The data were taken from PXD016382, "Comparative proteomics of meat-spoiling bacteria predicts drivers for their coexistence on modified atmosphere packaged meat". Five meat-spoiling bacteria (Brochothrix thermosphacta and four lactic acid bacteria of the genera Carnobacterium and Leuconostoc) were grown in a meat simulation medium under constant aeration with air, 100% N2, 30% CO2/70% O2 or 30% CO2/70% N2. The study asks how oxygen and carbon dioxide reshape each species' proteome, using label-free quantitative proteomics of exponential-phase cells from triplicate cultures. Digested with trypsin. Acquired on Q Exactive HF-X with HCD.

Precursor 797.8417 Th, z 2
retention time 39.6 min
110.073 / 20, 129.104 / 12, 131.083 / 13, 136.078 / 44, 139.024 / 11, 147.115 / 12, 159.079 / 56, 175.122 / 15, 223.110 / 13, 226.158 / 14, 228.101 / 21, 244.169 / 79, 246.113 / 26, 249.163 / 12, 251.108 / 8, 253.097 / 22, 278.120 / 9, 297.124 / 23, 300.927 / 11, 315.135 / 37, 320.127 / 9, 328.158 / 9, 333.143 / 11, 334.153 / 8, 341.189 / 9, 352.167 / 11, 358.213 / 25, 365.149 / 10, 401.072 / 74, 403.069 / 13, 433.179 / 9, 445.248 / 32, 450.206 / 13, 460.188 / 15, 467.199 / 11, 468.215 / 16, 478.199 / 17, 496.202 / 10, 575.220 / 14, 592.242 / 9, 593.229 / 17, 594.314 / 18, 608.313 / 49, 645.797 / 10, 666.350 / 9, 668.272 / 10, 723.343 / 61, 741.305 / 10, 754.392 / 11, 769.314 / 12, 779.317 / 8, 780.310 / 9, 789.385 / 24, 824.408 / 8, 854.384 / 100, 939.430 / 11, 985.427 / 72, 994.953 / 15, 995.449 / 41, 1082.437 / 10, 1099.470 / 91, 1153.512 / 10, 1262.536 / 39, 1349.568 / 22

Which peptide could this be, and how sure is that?
TGSSYNMMDYSNPK
Posterior probability: 0.99
Could also be: n/a

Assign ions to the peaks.
y1-H2O: 129.104
a2: 131.083
imm Y: 136.078
y1: 147.115
b2: 159.079
int SY-CO: 223.110
y2-H2O: 226.158
b3-H2O: 228.101
y2: 244.169
b3: 246.113
int SY: 251.108
int YN: 278.120
b4-H2O: 315.135
b4: 333.143
y3-NH3: 341.189
y3: 358.213
int SYN: 365.149
y4: 445.248
b5-H2O: 478.199
b6-H2O: 592.242
b6-NH3: 593.229
y5: 608.313
y6: 723.343
b7: 741.305
y7: 854.384
y8: 985.427
y9-NH3: 1082.437
y9: 1099.470
y10: 1262.536
y11: 1349.568

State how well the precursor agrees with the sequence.
Using the theoretical m/z of 797.8292, one obtains an error of +15.6 ppm.

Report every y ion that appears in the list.
y1, y2, y3, y4, y5, y6, y7, y8, y9, y10 and y11.

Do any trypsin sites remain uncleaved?
No missed sites.